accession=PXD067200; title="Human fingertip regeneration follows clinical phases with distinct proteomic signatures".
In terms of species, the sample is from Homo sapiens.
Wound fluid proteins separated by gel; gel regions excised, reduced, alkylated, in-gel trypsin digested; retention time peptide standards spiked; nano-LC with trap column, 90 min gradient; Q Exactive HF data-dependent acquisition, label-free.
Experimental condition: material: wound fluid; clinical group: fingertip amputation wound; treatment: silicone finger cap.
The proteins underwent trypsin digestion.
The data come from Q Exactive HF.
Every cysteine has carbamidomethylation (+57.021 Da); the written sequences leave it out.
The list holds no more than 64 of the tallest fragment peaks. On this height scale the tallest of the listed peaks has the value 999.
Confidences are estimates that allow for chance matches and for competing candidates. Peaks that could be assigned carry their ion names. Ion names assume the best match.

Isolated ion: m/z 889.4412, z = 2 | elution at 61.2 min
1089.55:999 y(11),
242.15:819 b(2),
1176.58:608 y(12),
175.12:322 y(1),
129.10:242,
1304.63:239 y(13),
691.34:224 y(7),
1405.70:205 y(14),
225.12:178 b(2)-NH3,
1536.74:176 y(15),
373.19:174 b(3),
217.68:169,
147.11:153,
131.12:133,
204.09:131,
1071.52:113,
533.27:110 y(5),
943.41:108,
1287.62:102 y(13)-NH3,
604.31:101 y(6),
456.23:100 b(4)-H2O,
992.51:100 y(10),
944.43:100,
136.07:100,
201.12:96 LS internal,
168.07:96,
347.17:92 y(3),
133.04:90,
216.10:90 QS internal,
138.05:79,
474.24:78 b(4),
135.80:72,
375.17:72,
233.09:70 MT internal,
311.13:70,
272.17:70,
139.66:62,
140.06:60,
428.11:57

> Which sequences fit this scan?
IQMTQSPSTLSASVGDR (firm)

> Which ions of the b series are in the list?
b2, b3 and b4.

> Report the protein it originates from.
Immunoglobulin kappa light chain (P0DOX7), residues 2 to 18; it is shared, with other genes numbering 1.

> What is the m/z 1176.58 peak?
m/z 1176.58 corresponds to y(12), i.e. the last 12 residues (SPSTLSASVGDR), charge 1+.

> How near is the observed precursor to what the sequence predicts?
The m/z should be 889.4411 in theory, so the error is +0.1 ppm.